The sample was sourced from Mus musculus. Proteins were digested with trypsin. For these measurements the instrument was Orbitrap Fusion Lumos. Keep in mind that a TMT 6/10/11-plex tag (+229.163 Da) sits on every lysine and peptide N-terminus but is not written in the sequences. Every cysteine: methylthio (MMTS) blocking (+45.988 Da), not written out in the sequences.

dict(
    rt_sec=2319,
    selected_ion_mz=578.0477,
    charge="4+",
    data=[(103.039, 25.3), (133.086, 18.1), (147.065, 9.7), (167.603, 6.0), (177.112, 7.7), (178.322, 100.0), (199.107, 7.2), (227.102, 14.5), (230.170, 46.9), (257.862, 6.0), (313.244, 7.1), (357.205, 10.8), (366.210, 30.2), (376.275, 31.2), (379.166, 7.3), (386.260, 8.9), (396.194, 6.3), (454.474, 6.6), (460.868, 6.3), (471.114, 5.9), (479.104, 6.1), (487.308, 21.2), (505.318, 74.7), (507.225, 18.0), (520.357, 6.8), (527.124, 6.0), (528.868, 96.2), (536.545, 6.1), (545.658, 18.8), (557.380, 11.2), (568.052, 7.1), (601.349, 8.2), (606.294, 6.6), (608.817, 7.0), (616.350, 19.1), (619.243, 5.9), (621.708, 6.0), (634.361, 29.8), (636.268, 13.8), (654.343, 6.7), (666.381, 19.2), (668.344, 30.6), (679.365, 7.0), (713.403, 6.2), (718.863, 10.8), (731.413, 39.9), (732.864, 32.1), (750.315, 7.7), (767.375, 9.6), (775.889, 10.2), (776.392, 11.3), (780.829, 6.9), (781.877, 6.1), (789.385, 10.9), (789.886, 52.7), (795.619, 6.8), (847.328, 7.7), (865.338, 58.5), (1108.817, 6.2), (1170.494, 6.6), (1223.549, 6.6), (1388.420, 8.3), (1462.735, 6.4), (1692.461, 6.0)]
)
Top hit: CQEGGDIKENPEEK, probability 0.99
Modifications: only the fixed ones
Formula: C88[13C]12H164N21[15N]3O33S2
Theoretical neutral mass: 2308.1648 Da
Backbone bonds with an ion: 12 of 13
Fragment matches:
  199.11 internal-PE-28
  227.10 internal-PE
  230.17 whole tag
  357.21 y4-18(2+)
  366.21 y4(2+)
  376.28 y1
  379.17 b1
  487.31 y2-18
  505.32 y2
  507.23 b2
  601.35 internal-KEN
  616.35 y3-18
  619.24 b3-17
  634.36 y3
  636.27 b3
  666.38 y7(2+)
  668.34 b8(2+)
  713.40 y4-18
  731.41 y4
  732.86 b9(2+)
  750.32 b5
  789.89 b10(2+)
  847.33 b6-18
  865.34 b6